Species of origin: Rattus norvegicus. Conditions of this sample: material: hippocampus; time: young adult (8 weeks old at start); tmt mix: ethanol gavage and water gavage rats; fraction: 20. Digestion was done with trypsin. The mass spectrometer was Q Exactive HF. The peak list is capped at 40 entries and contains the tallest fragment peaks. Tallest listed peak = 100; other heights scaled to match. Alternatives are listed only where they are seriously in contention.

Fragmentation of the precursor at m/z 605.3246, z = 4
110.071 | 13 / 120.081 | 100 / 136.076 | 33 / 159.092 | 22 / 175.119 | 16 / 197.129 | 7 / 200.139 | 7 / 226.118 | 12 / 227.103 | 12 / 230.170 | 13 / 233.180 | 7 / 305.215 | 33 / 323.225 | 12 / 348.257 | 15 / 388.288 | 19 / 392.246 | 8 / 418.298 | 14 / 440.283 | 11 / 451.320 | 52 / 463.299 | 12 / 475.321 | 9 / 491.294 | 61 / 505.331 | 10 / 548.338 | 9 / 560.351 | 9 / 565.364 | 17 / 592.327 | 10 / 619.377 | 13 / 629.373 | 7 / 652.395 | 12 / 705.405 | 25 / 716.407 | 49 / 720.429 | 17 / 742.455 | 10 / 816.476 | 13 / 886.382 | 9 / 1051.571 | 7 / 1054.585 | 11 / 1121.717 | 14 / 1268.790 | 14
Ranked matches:
1. (tmtpro)-WPQVLFFPEGTC(cam)SNK(tmtpro) [0.90]
Elemental formula: C100[13C]14H170N22[15N]4O29S
Calculated monoisotopic mass: 2417.2699 Da
Precursor error: -0.2 ppm
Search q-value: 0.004
Protein match: 1-acylglycerol-3-phosphate O-acyltransferase 7 (Lysophosphatidic acid acyltransferase, eta) (Predicted) (Lpcat4, A6HP43)
Residues: 195-209
Residues the ladder does not order: P2-Q3, V4-C12
Annotation:
ion	m/z
imm(F)	120.081
imm(W)	159.092
internal PQ	226.118
internal PE	227.103
intact tag	305.215
y1	451.320
a1	463.299
b1	491.294
y2-NH3	548.338
a2	560.351
y2	565.364
y3	652.395
b3	716.407